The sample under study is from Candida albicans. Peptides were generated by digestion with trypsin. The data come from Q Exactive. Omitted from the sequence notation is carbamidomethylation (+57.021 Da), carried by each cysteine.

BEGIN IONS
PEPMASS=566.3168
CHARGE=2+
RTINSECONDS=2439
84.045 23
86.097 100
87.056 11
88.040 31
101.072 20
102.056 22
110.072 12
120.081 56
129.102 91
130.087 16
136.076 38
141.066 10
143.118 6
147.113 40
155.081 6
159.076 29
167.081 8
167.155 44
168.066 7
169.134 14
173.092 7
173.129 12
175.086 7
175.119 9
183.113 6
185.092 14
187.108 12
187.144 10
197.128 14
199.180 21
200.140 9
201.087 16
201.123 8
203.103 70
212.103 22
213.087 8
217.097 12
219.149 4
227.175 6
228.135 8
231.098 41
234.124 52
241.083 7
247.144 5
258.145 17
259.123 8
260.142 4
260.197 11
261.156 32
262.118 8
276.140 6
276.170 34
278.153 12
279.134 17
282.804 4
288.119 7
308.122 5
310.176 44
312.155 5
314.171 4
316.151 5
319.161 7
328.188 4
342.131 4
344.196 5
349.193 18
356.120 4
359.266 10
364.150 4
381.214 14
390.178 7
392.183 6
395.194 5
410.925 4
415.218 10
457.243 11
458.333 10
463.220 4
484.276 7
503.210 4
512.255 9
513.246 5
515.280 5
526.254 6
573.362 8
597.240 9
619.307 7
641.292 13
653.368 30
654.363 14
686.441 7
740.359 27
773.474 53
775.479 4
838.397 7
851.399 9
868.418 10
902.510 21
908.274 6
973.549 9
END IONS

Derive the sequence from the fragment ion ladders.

Precursor m/z = 566.3168, charge = 2+, neutral mass = 1130.619 Da.

The y-ion series, read from the C-terminus, with a start of 19.018 (water plus a proton):
y1 147.113: +128.095 = K
y2 260.197: +113.084 = L/I
y3 359.266: +99.069 = V
y4 458.333: +99.067 = V
y5 573.362: +115.029 = D
y6 686.441: +113.079 = L/I
y7 773.474: +87.033 = S
y8 902.510: +129.036 = E
y9 973.549: +71.039 = A
Last y ion to whole peptide (MH+): 158.08 = a gap that could be A + S, or G + T

These steps get as far as <gap 158.08>AESLDVVLK, leaving the gaps open. Mass does not tell L from I, so L stands for either.

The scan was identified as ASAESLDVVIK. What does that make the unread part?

AS accounts for the 158.08 gap (calc. 158.069).
Its calculated mass is 1130.618 Da, and the precursor gives 1130.619.

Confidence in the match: 99%
Labelled peaks:
imm. E-H2O: 84.05
imm. L/I: 86.10
imm. D: 88.04
imm. E: 102.06
y1-H2O: 129.10
y1-NH3: 130.09
b2-H2O: 141.07
y1: 147.11
b2: 159.08
b3-H2O: 212.10
y2: 260.20
internal SAE: 288.12
internal DVV: 314.17
internal SLD: 316.15
internal LDV: 328.19
y3: 359.27
internal SLDV: 415.22
y4: 458.33
y5: 573.36
y6: 686.44
y7: 773.47
y8: 902.51
y9: 973.55
Probably mixed in: NFQVEYAMK [z=2] - b2 262.12, y2 278.15, y3 349.19, b3 390.18, y4 512.26, y5 641.29, y6 740.36, y7 868.42